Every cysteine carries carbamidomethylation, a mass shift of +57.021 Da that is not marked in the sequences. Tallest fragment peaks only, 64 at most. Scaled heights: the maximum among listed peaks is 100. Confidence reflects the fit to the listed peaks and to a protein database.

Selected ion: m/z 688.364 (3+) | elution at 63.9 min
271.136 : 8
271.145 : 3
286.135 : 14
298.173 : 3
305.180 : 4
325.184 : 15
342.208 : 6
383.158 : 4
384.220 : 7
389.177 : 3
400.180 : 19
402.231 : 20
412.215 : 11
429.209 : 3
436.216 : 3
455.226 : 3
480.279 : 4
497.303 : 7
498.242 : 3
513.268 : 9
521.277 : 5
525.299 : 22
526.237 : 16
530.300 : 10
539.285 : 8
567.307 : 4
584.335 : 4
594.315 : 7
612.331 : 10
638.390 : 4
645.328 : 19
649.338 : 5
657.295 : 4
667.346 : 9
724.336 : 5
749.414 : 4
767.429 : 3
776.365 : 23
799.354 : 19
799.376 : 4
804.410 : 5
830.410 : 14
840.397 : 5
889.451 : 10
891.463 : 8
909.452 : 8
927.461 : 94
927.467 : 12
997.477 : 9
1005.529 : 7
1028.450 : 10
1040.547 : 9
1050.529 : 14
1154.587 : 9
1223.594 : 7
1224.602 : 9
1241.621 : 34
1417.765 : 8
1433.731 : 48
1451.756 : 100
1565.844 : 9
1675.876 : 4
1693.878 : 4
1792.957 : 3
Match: VNGVEIPISNLPYQHPTGK (confident, 99%)
Calculated mass: 2062.0847 Da | Share of listed intensity explained: 57% | Measured neutral mass: 2062.070 Da
Peak annotations: 271.136 (b3), 298.173 (int. PIS), 305.180 (y3), 325.184 (int. NLP), 384.220 (y4-H2O), 389.177 (int. PYQ), 400.180 (int. NGVE), 402.231 (y4), 412.215 (int. PISN), 455.226 (y8-H2O++), 521.277 (y5-H2O), 525.299 (int. PISNL), 526.237 (int. PYQH), 539.285 (y5), 584.335 (a6), 594.315 (b6-H2O), 612.331 (b6), 649.338 (y6-H2O), 667.346 (y6), 724.336 (int. PYQHPT), 830.410 (y7), 909.452 (y8-H2O), 927.467 (y8), 1005.529 (b10-H2O), 1040.547 (y9), 1154.587 (y10), 1224.602 (y11-NH3), 1241.621 (y11), 1433.731 (y13-H2O), 1451.756 (y13), 1675.876 (y15-H2O), 1693.878 (y15), 1792.957 (y16)
Likely co-fragmented peptide: AHYPPYAGGGGFLMDGNLAR [z=3] - 530.300 (y5), 645.328 (y6), 776.365 (y7), 889.451 (y8), 1028.450 (b11)

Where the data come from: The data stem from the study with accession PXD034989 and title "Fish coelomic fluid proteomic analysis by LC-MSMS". The digest was prepared with trypsin. MS/MS acquired on timsTOF Pro.